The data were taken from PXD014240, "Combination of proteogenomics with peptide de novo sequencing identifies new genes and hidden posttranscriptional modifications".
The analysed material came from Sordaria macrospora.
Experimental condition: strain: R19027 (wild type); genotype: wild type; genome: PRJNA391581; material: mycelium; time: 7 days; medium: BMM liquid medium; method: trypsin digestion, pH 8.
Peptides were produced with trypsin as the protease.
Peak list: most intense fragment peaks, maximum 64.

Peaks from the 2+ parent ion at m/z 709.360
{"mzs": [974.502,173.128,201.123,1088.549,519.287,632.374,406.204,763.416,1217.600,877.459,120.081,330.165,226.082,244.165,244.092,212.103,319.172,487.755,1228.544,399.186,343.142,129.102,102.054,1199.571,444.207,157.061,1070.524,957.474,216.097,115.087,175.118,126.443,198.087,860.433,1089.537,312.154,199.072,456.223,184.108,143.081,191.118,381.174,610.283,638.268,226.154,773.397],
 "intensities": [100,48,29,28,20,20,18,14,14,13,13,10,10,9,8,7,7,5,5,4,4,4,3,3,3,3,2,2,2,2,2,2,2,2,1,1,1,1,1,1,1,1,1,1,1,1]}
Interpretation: SLENPNMLLSGSR
Confidence in the match: 0.99
Mods: none
Intensity explained: 88%
Protein match: Guanine nucleotide-binding protein subunit beta-like protein (SMACR_07639, A0A8S9A073)
Location: 24-36
Protein's organism: Sordaria macrospora
Neutral mass: 1416.705 Da
Order not shown by the fragments: S1-L2, G11-S12
Fragment ions:
ion	m/z
immonium E	102.054
a2	173.128
y1	175.118
internal-NP-28	184.108
b2	201.123
internal-NP	212.103
internal-EN-28	216.097
internal-EN-18	226.082
internal-EN	244.092
b3-18	312.154
y3	319.172
b3	330.165
internal-PNM	343.142
y4	406.204
b4	444.207
internal-PNML	456.223
y9^2	487.755
y5	519.287
y6	632.374
b6-17	638.268
y7	763.416
y8-17	860.433
y8	877.459
y9-17	957.474
y9	974.502
y10-18	1070.524
y10	1088.549
y11-18	1199.571
y11	1217.600